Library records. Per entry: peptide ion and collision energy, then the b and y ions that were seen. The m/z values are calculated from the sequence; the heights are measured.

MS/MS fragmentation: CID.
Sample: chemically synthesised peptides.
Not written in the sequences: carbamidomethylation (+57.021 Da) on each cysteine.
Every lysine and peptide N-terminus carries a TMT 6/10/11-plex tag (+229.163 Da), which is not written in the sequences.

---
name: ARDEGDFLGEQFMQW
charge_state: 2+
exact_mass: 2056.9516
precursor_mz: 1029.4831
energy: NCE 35
mz: [457.308,464.196,510.751,567.293,572.335,595.804,611.265,660.325,701.378,724.354,739.323,758.399,797.889,863.409,868.366,873.426,879.383,925.387,927.438,1038.471,1133.579,1185.540,1190.600,1300.567,1319.643,1357.588,1447.702,1486.631,1594.770,1725.810,1757.759]
ab: [50,10,10,10,320,10,20,60,60,170,30,30,330,250,40,670,10,50,1000,10,100,160,50,30,110,20,50,70,50,60,10]
assignment: ["b2","y3","b7^2","b8^2","b3","b9^2","y4","b10^2","b4","b11^2","y5","b5","b12^2","b13^2","y6","b6","y14^2","y7","b14^2","y8","b8","y9","b9","y10","b10","y11","b11","y12","b12","b13","y14"]

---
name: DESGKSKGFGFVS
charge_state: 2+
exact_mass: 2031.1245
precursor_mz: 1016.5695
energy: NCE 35
mz: [345.197,474.240,561.272,618.293,707.927,710.424,736.437,738.935,779.953,812.469,840.980,844.475,914.514,964.048,970.556,975.551,1057.588,1062.583,1414.846,1419.841,1471.867,1558.899,1687.942]
ab: [50,50,20,20,10,150,40,120,150,210,270,660,880,1000,60,90,70,30,20,10,40,50,60]
assignment: ["b1","b2","b3","b4","y9^2","b7^2","y10^2","b8^2","y11^2","b9^2","b10^2","y12^2","b11^2","b12^2","y7","b5","y8","b6","y9","b7","y10","y11","y12"]

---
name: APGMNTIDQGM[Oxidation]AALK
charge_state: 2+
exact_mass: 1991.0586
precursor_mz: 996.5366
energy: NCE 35
mz: [301.207,376.276,489.360,539.792,560.397,586.322,631.434,646.858,700.365,769.399,778.469,797.910,801.413,835.491,846.437,914.497,963.549,1029.524,1078.576,1191.661,1214.604,1292.708,1406.751,1432.676,1503.713,1616.797]
ab: [10,900,650,10,30,110,60,30,50,20,50,50,720,40,40,110,140,10,10,1000,10,100,570,30,510,690]
assignment: ["b1","y1","y2","y8^2","y3","b4","y4","y10^2","b5","y12^2","y5","y13^2","b6","y6","y14^2","b7","y7","b8","y8","y9","b10","y10","y11","b12","b13","b14"]

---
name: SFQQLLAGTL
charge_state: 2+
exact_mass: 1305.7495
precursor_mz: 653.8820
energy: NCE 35
mz: [233.150,290.171,361.208,474.292,720.388,833.472,946.556,1017.593,1074.615]
ab: [50,150,150,1000,100,300,700,500,200]
assignment: ["y2","y3","y4","y5","b4","b5","b6","b7","b8"]